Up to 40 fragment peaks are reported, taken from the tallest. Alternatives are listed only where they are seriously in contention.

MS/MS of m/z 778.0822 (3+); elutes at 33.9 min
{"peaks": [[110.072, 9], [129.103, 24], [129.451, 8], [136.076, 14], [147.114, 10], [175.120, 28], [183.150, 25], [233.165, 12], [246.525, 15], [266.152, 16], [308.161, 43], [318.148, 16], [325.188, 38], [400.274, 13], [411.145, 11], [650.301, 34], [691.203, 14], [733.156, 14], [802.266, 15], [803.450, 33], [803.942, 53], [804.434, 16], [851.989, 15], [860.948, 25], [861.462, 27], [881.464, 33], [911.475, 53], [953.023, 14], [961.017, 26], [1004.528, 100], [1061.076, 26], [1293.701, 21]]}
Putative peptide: NPISVTDVGRPFTSGQTSVTLR
Confidence: 90%
Mods: none
Theoretical neutral mass: 2331.2183 Da
Precursor error: +2.8 ppm
Share of listed intensity explained: 53%
Cleavages seen: 9 of 21
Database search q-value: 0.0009
Species: Homo sapiens
Order not shown by the fragments: N1-P2, V8-R10, P11-S14, G15-L21
Interpreted peaks:
175.120 → y1
308.161 → b3-NH3
325.188 → b3
803.450 → y15 2+
860.948 → y16 2+
861.462 → y8
911.475 → y17 2+
961.017 → y18 2+
1004.528 → y19 2+
1061.076 → y20 2+
1293.701 → y12

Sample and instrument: The sample originates from Homo sapiens. Experimental condition: material: BCL6 immunocomplex gel band; extract: BCL6 immunoprecipitation, in-gel trypsin digest; treatment: bait: BCL6. Digestion of the proteins employed trypsin. For these measurements the instrument was Orbitrap Fusion Lumos and fragmentation was done by HCD.